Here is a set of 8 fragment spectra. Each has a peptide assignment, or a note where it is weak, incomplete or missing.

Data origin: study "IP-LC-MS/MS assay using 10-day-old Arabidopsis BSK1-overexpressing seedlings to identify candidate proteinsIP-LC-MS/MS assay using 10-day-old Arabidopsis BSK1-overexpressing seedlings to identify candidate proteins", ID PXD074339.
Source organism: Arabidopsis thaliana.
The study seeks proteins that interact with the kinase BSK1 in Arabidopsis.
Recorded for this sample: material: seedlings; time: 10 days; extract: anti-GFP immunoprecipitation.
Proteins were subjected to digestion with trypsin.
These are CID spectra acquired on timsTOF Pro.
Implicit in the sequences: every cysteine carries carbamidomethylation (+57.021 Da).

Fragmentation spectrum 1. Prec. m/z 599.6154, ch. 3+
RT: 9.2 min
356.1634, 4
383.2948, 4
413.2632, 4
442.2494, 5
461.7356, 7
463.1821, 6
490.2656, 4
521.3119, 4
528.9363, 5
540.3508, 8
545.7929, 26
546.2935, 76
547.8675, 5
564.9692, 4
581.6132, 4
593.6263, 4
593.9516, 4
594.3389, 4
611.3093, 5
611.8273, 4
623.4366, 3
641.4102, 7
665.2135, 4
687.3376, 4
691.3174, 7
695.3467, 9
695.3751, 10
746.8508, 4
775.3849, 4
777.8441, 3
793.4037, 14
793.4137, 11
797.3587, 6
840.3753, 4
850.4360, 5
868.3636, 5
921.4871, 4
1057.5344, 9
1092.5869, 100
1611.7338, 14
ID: GKTECYECQTKPAPK
Confidence: 90%
Elemental formula: C75H121N21O26S2
Calculated mass: 1795.8233 Da
Order taken from the database: G1-K2, T3-E4, Y6-E7, C8-Q9, K11-K15
Fragment assignments: 540.35 y5; 593.63 p-H2O+++; 593.95 p-NH3+++; 611.31 y10++; 641.41 y6; 691.32 y11++; 746.85 y12-H2O++; 797.36 y13-H2O++; 868.36 b7; 1611.73 y13

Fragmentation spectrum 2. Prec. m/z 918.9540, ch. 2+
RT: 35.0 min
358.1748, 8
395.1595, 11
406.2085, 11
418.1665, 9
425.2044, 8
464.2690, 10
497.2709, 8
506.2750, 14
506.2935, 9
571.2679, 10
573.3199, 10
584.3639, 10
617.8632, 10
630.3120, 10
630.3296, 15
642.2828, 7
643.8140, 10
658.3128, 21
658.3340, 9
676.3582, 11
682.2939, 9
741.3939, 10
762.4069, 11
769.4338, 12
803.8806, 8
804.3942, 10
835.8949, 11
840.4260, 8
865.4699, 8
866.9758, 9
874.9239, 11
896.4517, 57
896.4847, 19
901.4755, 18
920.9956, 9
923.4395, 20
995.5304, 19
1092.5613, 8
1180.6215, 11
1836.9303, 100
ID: VLDENSPSVGYGITTER
Confidence: 90%
Elemental formula: C78H125N21O30
Calculated mass: 1835.8901 Da
Order taken from the database: V1-N5, P7-S8, G10-Y11, G12-R17
Fragment assignments: 571.27 b5; 630.31 a6; 658.31 b6; 676.36 y6; 803.88 y15-H2O++; 896.45 y8; 923.44 b9-H2O; 995.53 y9

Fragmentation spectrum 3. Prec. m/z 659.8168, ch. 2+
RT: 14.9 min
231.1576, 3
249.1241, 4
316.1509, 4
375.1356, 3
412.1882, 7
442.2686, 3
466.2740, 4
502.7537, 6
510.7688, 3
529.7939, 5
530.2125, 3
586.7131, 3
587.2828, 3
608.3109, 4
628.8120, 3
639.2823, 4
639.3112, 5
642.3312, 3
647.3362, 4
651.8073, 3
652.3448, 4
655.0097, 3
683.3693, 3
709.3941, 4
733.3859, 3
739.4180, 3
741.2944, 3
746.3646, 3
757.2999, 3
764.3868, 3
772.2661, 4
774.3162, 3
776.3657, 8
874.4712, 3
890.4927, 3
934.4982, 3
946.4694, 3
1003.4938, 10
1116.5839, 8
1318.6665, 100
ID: SDIGGIEDDNKR
Confidence: 90%
Elemental formula: C52H87N17O23
Calculated mass: 1317.6161 Da
Order taken from the database: S1-D2, G5-I6, E7-R12
Fragment assignments: 316.15 b3; 412.19 b5-H2O; 776.37 y6; 946.47 y8; 1003.49 y9; 1116.58 y10

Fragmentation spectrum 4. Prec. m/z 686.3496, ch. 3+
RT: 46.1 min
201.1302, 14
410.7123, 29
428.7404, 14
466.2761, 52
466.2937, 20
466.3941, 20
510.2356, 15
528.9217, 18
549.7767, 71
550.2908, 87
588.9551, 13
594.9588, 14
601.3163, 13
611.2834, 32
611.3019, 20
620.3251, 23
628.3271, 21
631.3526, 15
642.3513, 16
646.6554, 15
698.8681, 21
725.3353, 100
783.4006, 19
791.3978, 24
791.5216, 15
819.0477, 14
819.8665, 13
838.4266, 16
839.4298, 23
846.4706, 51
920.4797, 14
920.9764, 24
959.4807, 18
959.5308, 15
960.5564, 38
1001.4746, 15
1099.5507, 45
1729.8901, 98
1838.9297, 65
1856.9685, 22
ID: SIQFGQKGIPYLNTYDGR
Confidence: 90%
Elemental formula: C93H141N25O28
Calculated mass: 2056.0378 Da
Order taken from the database: S1-I2, Q3-F4, G5-Q6, K7-I9, Y15-R18
Fragment assignments: 510.24 y4; 549.78 y9++; 601.32 b11-H2O++; 611.28 y5; 698.87 y12++; 725.34 y6; 791.40 y14++; 838.43 y7; 959.53 b9; 1001.47 y8; 1838.93 y16-H2O; 1856.97 y16

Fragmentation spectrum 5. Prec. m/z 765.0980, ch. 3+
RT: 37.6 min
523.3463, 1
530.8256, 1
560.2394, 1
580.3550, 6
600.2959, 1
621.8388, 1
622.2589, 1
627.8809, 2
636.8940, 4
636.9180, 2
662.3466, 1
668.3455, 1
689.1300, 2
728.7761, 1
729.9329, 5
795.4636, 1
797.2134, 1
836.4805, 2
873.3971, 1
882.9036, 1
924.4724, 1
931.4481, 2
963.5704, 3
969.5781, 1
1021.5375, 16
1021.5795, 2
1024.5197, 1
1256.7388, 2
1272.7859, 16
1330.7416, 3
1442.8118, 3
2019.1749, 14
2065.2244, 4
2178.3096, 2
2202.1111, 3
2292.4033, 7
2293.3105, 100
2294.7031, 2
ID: DLKEHVIKPVIPEKYLDEK
Confidence: 60%
Fragment assignments: 530.83 b9++; 580.36 b10++; 627.88 b11-H2O++; 636.89 b11++; 729.93 y12++; 924.47 y7; 963.57 b8; 1021.54 y8; 1272.79 b11; 1330.74 y11; 2065.22 y17; 2178.31 y18; 2293.31 p

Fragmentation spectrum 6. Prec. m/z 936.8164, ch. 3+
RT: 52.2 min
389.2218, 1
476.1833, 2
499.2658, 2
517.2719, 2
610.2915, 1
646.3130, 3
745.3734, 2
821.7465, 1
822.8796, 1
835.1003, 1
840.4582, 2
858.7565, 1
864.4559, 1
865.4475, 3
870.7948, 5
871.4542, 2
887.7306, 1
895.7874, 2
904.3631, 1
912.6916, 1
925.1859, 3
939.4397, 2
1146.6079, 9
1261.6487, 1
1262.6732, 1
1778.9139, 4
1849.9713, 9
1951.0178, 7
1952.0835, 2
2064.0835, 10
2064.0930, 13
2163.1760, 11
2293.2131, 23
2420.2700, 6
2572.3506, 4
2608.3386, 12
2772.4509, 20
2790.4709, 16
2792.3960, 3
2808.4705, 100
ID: SLSTQEVITALTFTTNKTSYGPYGTK
Confidence: 90%
Elemental formula: C125H198N30O43
Calculated mass: 2807.4229 Da
Order taken from the database: S1-L2, S3-T4, L11-K26
Fragment assignments: 499.27 b5-H2O; 517.27 b5; 646.31 b6; 745.37 b7; 840.46 b8-H2O; 1146.61 y21++; 1778.91 y16; 1849.97 y17; 1951.02 y18; 2064.08 y19; 2163.18 y20; 2420.27 y22; 2608.34 y24; 2808.47 p

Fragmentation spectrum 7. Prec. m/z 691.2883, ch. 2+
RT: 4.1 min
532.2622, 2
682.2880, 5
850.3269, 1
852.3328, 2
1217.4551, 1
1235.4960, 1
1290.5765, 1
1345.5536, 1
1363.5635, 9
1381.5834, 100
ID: KDGTQCCPQCK
Confidence: 60%
Fragment assignments: 532.26 y4; 682.29 p-H2O++; 850.33 b7; 852.33 y6; 1217.46 b10-H2O

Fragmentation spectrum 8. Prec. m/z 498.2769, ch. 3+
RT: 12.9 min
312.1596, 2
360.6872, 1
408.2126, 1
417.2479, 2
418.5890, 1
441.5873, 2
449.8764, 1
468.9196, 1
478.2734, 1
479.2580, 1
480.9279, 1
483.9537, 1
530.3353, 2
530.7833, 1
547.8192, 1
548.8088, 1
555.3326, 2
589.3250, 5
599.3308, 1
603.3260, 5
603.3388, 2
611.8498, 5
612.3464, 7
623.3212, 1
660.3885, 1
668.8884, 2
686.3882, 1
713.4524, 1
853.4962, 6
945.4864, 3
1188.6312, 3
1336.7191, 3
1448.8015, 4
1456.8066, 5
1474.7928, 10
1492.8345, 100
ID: NRHNTPSRLELR
Confidence: 90%
Elemental formula: C61H105N25O19
Calculated mass: 1491.8019 Da
Order taken from the database: N1-R2, N4-T5, S7-R8, E10-R12
Fragment assignments: 312.16 b5++; 360.69 b6++; 408.21 b3; 417.25 y3; 530.34 y4; 603.33 y10-NH3++; 611.85 y10++; 612.35 y10++ iso1; 853.50 y7-NH3; 945.49 b8-H2O; 1492.83 p